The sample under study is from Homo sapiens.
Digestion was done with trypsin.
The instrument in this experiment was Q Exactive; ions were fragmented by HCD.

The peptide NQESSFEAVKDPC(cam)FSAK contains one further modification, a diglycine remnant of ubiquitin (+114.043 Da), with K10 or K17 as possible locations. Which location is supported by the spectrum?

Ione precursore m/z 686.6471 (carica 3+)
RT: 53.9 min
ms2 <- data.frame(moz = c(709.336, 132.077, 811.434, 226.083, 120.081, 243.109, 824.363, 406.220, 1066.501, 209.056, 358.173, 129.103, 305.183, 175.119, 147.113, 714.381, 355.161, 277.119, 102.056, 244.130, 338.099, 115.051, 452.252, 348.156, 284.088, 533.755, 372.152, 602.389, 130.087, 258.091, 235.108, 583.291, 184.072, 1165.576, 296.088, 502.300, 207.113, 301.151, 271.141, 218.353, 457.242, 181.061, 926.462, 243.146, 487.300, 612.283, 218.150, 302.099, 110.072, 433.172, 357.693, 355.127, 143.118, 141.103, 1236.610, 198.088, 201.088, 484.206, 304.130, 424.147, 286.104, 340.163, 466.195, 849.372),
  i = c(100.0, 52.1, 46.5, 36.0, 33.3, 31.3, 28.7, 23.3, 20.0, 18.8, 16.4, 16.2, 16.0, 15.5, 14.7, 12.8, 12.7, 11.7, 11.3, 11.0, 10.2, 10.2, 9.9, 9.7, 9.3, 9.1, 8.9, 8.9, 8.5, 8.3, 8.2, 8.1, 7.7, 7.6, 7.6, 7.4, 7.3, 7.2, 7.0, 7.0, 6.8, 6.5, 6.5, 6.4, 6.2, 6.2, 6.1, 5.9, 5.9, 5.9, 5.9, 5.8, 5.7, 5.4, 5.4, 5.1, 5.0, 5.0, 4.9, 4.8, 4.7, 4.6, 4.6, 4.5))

Result: site K10, NQESSFEAVK(gg)DPC(cam)FSAK. The site that agrees with y3 at 305.183, y6 at 709.336 and y7 at 824.363 is K10 and not K17.

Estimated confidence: almost certain, 99%
What each peak is: 102.056 immonium E, 120.081 immonium F, 129.103 y1-H2O, 130.087 y1-NH3, 147.113 y1, 201.088 internal-EA, 207.113 internal-SF-CO, 218.150 y2, 226.083 b2-NH3, 235.108 internal-SF, 243.109 b2, 258.091 internal-PC(cam), 277.119 internal-FE, 305.183 y3, 348.156 internal-FEA, 355.127 b3-NH3, 358.173 internal-K(gg)D, 372.152 b3, 452.252 y4, 457.242 internal-VK(gg)D, 533.755 y8^2+, 583.291 y9^2+, 612.283 y5, 709.336 y6, 824.363 y7, 1066.501 y8, 1165.576 y9, 1236.610 y10